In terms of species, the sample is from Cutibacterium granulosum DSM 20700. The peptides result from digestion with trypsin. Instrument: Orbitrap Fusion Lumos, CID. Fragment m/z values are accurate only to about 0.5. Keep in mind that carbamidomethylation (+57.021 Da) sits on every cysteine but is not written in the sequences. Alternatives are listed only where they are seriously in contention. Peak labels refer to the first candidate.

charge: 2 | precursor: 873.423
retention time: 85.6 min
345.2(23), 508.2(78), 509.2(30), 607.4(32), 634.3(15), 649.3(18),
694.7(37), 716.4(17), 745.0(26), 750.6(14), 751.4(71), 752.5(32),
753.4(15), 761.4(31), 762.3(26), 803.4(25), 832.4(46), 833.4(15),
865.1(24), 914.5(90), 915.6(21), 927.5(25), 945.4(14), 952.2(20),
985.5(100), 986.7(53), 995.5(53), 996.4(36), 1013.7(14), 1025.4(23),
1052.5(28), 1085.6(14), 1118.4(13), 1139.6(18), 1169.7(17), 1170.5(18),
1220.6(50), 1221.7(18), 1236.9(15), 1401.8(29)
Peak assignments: y(9) at 985.5; y(8) at 914.5; y(4) at 508.2; y(7) at 751.4; b(9) at 995.5; y(9) iso1 at 986.7; b(12)-18 at 1220.6; b(8) at 832.4; b(9) iso1 at 996.4; y(5) at 607.4; y(7) iso1 at 752.5; b(7) at 761.4; y(4) iso1 at 509.2; b(13) at 1401.8; b(10) at 1052.5; y(3) at 345.2; y(8) iso1 at 915.6; b(11) at 1139.6; b(12)-18 iso1 at 1221.7; y(11) at 1169.7; b(8) iso1 at 833.4; y(14)^2 at 750.6
Match: DMAMQAIAYGSVYVAR
Posterior probability: 0.99
Alternative assignments: none found
Elemental formula: C76H120N20O23S2
Monoisotopic mass: 1744.8277 Da
Explained intensity: 71%
Bonds covered: 9 of 15
Measured neutral mass: 1744.831 Da
Residues the ladder does not order: D1-M2, A3-Q5, A6-I7, V14-R16